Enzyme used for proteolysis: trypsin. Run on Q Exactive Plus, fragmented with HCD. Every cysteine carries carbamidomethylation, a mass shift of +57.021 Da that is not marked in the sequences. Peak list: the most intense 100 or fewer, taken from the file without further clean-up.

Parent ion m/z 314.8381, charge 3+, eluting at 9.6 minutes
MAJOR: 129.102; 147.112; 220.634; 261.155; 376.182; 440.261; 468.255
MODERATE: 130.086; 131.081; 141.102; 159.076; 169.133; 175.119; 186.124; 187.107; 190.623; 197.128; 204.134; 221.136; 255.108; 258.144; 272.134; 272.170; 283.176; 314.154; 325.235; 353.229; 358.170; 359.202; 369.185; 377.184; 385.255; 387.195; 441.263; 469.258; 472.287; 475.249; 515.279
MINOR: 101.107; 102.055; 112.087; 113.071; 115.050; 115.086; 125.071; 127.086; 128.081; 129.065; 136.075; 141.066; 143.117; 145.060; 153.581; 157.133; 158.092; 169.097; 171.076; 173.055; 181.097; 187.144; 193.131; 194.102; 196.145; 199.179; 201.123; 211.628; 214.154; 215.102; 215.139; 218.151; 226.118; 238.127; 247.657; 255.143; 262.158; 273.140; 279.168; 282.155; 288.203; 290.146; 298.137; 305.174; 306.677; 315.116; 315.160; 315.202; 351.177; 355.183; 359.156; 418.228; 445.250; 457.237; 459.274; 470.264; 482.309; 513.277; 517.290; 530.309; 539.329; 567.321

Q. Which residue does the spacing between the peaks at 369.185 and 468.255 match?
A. The gap amounts to 99.070; the matching residue is valine (V) at residue mass 99.068.

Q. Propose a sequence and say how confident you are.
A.
1. DRPVVDGGK (99%)

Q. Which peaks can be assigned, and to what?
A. b4 at 468.255, y4 at 376.182, y3 at 261.155, a4 at 440.261, y1-H2O at 129.102, y1 at 147.112, b2 at 272.134, y2 at 204.134, b4 iso1 at 469.258, b2-NH3 at 255.108, y1-NH3 at 130.086, y2-NH3 at 187.107, b3 at 369.185, y5 at 475.249, int. RPV at 353.229, int. PV at 197.128, y4-H2O at 358.170, y2-H2O at 186.124, y3++ at 131.081, int. PV-CO at 169.133, a4 iso1 at 441.263, y4 iso1 at 377.184, int. DG at 173.055, y3 iso1 at 262.158, y4-NH3 at 359.156, a5 at 539.329, int. VD at 215.102, int. GG at 115.050, b5 at 567.321, b3-H2O at 351.177, b4-NH3++ at 226.118, y5++ at 238.127, y5-H2O at 457.237, b4 iso2 at 470.264, R-NH3 immonium at 112.087, K immonium at 101.107, int. DG-CO at 145.060, b2 iso1 at 273.140

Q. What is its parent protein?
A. Pantoate--beta-alanine ligase (Mp_3g05500, A0AAF6AXQ0), residues 103 to 111 (not unique: other genes encoding it, 1).

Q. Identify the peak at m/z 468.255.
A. The peak at m/z 468.255 is b4: the first 4 residues (DRPV), charge 1+.

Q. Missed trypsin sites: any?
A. Missed cleavages: none.